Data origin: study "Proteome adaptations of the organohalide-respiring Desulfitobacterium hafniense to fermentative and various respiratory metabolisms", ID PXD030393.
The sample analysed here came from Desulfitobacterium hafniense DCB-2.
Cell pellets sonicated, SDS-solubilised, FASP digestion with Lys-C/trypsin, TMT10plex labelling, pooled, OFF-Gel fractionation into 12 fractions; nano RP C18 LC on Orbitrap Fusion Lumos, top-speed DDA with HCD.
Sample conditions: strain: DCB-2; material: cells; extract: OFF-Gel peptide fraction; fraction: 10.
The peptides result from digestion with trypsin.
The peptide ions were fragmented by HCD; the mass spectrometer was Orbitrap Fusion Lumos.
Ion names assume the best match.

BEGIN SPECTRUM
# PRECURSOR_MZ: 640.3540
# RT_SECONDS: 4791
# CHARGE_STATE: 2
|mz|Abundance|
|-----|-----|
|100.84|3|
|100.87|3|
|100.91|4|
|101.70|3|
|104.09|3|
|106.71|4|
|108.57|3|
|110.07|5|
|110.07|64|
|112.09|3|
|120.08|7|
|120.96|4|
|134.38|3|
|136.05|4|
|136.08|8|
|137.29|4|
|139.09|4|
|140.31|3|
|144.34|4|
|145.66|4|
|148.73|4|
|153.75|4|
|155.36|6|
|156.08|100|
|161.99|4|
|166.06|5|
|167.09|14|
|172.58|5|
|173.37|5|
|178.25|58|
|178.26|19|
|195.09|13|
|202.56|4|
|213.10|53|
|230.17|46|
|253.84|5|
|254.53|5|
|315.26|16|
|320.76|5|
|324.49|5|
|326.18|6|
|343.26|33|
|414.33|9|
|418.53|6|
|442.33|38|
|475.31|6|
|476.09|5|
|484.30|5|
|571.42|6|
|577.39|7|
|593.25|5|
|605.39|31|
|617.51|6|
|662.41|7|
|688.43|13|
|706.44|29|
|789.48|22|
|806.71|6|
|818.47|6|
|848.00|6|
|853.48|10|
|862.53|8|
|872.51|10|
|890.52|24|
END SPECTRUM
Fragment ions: y1 156.08 | imm. H 110.07 | y2 213.10 | intact tag 230.17 | b2 442.33 | b1 343.26 | b3 605.39 | b4 706.44 | b6-CH4SO 890.52 | b5-CH4SO 789.48 | a1 315.26 | b4-H2O 688.43 | y2-H2O 195.09 | b5 853.48 | a2 414.33 | imm. Y 136.08 | a3 577.39 | y3 326.18
Sequences that fit:
- [TMT6plex]-IVYTM[Oxidation]TLGH: very high
Molecular formula: C55[13C]4H95N12[15N]O16S | Theoretical neutral mass: 1278.6845 Da | Precursor error: +7.0 ppm | Intensity explained: 63% | Species: Desulfitobacterium hafniense | Cleavage: one end was not made by the enzyme